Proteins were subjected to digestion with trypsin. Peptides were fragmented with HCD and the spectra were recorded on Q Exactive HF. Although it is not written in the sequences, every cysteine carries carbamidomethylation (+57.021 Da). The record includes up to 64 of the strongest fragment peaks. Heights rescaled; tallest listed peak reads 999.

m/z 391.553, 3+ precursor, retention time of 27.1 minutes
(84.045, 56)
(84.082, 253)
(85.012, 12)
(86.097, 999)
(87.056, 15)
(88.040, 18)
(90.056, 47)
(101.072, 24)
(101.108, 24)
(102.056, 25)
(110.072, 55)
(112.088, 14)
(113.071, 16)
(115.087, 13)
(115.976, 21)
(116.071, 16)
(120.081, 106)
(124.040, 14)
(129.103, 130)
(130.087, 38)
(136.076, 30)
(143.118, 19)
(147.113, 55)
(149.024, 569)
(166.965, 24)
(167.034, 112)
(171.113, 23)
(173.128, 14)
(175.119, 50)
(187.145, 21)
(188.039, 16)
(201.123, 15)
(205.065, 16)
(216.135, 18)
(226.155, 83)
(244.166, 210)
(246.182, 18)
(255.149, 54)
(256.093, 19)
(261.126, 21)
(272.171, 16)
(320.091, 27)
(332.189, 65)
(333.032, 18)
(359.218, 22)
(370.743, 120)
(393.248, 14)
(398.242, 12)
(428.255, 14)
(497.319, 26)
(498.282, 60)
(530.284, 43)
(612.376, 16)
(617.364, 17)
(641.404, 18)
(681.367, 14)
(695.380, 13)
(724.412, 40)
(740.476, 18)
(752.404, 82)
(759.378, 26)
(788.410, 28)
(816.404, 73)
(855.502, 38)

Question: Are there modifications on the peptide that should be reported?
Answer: Yes. Mods: oxidation on M3.

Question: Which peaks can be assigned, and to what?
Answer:
* 86.097 = immonium L/I
* 84.082 = immonium K-17
* 244.166 = y2
* 129.103 = y1-18
* 370.743 = y7^2
* 226.155 = y2-18
* 498.282 = y10-64^2
* 147.113 = y1
* 530.284 = y10^2
* 130.087 = y1-17
* 855.502 = y8
* 320.091 = GM[Oxidation]D internal
* 101.108 = immonium K
* 171.113 = b2
* 143.118 = a2
* 740.476 = y7
* 88.040 = immonium D
* 641.404 = y6
* 428.255 = y8^2
* 112.088 = immonium R-17

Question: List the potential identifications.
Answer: LGM[Oxidation]DVRIGAPK [confident, 99%]

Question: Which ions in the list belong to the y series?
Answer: y1, y2, y6, y7, y8 and y10.

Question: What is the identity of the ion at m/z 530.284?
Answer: The signal at m/z 530.284 is annotated y10^2: the last 10 residues (GMDVRIGAPK), charge 2+.

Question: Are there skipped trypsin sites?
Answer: 1 altogether: after R6.